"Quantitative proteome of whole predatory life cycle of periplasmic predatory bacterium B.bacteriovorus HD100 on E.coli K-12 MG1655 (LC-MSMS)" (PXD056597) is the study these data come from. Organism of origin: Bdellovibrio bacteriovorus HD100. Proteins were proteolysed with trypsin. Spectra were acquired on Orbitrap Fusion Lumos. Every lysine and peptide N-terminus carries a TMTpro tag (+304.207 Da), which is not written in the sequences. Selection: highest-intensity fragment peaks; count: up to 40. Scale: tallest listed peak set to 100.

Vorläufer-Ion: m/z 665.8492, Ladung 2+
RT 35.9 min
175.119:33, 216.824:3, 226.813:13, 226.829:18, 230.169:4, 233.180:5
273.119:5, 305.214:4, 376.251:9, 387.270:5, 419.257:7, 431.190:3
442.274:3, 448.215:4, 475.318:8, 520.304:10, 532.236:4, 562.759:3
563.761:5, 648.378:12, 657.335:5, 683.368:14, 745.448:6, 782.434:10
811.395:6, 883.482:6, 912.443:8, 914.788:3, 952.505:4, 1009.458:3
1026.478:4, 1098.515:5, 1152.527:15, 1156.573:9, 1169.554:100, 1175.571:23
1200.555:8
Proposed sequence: NTYVTSADR
Confidence in the match: 99%
Modifications: only the fixed ones
Theoretical neutral mass: 1329.6849 Da
Precursor mass error: -0.8 ppm
Cleavages seen: 6 of 8
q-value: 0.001
Source protein: Lipoprotein (Bd2382, Q6MKK6)
Neutral mass: 1329.684 Da
Labelled peaks: 175.119 (y1); 273.119 (y2-NH3); 305.214 (tag ion); 419.257 (b1); 431.190 (y4-NH3); 448.215 (y4); 520.304 (b2); 532.236 (y5-NH3); 657.335 (parent-NH3++); 683.368 (b3); 782.434 (b4); 811.395 (y7); 883.482 (b5); 912.443 (y8); 952.505 (b6-H2O); 1156.573 (b8)